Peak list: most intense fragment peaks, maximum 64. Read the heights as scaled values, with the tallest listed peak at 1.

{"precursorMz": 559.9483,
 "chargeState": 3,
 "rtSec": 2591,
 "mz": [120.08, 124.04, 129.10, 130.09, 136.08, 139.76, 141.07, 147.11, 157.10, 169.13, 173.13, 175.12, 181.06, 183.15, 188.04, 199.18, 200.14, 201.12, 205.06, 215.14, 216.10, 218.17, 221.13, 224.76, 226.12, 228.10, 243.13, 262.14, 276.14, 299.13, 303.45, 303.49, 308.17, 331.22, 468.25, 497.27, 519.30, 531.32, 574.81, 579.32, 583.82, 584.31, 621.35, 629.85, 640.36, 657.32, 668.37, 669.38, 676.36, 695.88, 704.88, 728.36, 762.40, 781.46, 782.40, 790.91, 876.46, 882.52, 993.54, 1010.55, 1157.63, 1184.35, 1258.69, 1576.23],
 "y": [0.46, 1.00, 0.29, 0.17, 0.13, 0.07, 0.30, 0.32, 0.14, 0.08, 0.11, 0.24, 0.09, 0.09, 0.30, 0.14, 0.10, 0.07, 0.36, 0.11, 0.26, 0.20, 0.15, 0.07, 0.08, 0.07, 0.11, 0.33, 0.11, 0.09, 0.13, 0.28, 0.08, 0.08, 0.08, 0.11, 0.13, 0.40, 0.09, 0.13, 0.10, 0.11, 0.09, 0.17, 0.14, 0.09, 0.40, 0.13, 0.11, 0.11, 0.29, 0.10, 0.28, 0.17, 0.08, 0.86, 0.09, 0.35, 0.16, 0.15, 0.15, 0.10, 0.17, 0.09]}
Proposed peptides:
#1 GM(+15.99)SQTFQTLHGLVDK (99%)
PTMs: oxidation on M2
Chemical formula: C72H116N20O24S
Theoretical neutral mass: 1676.8192 Da
Share of listed intensity explained: 39%
Backbone bonds with an ion: 10 of 14
Source protein: Canopy b (CNPYb, Q9VVW7)
Organism: Drosophila melanogaster
Measured neutral mass: 1676.823 Da
Order taken from the database: G1-M2, S3-Q4, G11-V13
Peak labels:
m/z 120.08: imm F
m/z 129.10: y1-H2O
m/z 130.09: y1-NH3
m/z 141.07: b2-CH4SO
m/z 147.11: y1
m/z 205.06: b2
m/z 228.10: b3-CH4SO
m/z 262.14: y2
m/z 308.17: internal LHG
m/z 497.27: y9-NH3 2+
m/z 531.32: y5
m/z 579.32: y10 2+
m/z 629.85: y11 2+
m/z 668.37: y6
m/z 781.46: y7
m/z 882.52: y8
m/z 993.54: y9-NH3
m/z 1010.55: y9
m/z 1157.63: y10
m/z 1258.69: y11

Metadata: The sample was sourced from Drosophila melanogaster. Sample conditions: material: cultured cells; medium: Schneider's Drosophila medium; time: 48 h. Protease used: trypsin. Peptides were fragmented with HCD and the spectra were recorded on Q Exactive HF.